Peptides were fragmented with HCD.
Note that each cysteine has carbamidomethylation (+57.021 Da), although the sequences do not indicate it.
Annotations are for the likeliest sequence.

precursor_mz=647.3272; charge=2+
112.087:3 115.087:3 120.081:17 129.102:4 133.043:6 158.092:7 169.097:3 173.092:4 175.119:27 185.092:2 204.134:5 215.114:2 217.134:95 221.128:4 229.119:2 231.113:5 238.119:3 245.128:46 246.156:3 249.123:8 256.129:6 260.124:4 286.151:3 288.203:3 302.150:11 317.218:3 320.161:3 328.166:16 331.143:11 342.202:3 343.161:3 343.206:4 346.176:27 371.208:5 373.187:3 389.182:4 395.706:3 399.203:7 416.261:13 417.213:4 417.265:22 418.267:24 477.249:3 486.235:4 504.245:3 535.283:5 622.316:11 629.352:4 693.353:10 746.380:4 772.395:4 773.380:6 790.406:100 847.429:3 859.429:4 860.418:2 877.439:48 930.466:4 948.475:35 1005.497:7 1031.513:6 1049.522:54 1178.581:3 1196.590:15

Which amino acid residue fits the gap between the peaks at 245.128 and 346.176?
The gap equals 101.048 and corresponds to threonine (T), which has a residue mass of 101.048.

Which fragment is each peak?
{"y8": 790.406, "a2": 217.134, "y11": 1049.522, "y9": 877.439, "b2": 245.128, "y10": 948.475, "b3": 346.176, "y1": 175.119, "immonium F": 120.081, "b3-H2O": 328.166, "y12": 1196.590, "y6": 622.316, "FTA-H2O internal": 302.150, "y7": 693.353, "FT internal": 249.123, "y1-NH3": 158.092, "b4-H2O": 399.203, "y11-H2O": 1031.513, "y8-NH3": 773.380, "ASP internal": 256.129, "FT-H2O internal": 231.113, "y5": 535.283, "y8-H2O": 772.395, "b5-H2O": 486.235, "b4": 417.213, "y9-H2O": 859.429, "TAS internal": 260.124, "TA internal": 173.092, "FT-CO internal": 221.128, "y10-H2O": 930.466, "y12-H2O": 1178.581, "SPAS internal": 343.161, "PA internal": 169.097, "y2": 246.156, "y8(2+)": 395.706, "ASP-H2O internal": 238.119, "immonium R-NH3": 112.087, "b5": 504.245, "FTA internal": 320.161, "y9-NH3": 860.418, "SP internal": 185.092}

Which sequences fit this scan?
PFTASPASSTTAR, 0.99